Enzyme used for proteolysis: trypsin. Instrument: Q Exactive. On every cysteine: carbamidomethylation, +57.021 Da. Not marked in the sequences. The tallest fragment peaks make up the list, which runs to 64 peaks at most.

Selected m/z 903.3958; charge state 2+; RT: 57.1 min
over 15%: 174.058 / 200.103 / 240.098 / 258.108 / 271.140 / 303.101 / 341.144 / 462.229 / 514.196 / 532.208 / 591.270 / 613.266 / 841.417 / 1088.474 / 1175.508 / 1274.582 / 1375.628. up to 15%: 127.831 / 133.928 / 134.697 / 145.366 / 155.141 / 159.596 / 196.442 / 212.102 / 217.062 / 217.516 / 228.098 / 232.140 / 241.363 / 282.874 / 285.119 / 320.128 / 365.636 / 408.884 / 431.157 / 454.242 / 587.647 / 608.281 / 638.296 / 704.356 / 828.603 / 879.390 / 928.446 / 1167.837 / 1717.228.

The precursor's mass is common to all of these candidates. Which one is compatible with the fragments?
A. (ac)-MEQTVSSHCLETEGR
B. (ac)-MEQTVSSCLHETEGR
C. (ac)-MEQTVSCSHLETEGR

C ((ac)-MEQTVSCSHLETEGR).

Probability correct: 99%
Ions assigned:
y2: 232.140
y4: 462.229
y5: 591.270
y6: 704.356
y7: 841.417
y8: 928.446
y9: 1088.474
y10: 1175.508
y11: 1274.582
y12: 1375.628
b1: 174.058
b2: 303.101
b3: 431.157
b4: 532.208
b4-H2O: 514.196
b5-H2O: 613.266
int EQ-H2O: 240.098
int EQ: 258.108